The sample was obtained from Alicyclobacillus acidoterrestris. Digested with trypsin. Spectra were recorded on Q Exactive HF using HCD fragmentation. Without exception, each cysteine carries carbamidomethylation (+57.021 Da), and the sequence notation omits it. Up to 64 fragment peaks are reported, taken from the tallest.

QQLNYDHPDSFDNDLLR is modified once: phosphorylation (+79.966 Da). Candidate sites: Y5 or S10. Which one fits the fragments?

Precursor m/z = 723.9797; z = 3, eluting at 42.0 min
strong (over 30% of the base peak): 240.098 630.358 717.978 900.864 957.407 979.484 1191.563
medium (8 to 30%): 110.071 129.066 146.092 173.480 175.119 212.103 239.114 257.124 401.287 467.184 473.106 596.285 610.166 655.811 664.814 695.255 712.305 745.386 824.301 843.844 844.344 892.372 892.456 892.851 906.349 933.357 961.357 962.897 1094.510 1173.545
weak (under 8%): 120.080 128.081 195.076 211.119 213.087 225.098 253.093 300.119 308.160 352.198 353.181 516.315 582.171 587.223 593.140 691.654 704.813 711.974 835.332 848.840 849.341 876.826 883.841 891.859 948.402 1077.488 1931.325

The modification is placed on Y5, which gives QQLNY[Phospho]DHPDSFDNDLLR. y8 at 979.484, y9 at 1094.510 and y10 at 1191.563 will fit Y5 but will not fit S10.

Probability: 0.99
Annotation:
  110.071 H immonium
  120.080 F immonium
  175.119 y1
  213.087 int(PD)
  225.098 int(DH-28)
  239.114 b2-18
  240.098 b2-17
  253.093 int(DH)
  257.124 b2
  300.119 int(PDS)
  352.198 b3-18
  353.181 b3-17
  401.287 y3
  473.106 int(NY[Phospho]D)
  516.315 y4
  587.223 b9-18^2
  596.285 y10^2
  610.166 int(NY[Phospho]DH)
  630.358 y5
  655.811 y11-18^2
  664.814 y11^2
  717.978 prec-18^3
  745.386 y6
  824.301 b6-18
  835.332 y13-17^2
  843.844 y13^2
  844.344 y13^2+i
  891.859 y14-18^2
  892.456 y7
  900.864 y14^2
  933.357 b15-17^2
  948.402 y15-18^2
  957.407 y15^2
  961.357 b7-18
  979.484 y8
  1077.488 y9-17
  1094.510 y9
  1173.545 y10-18
  1191.563 y10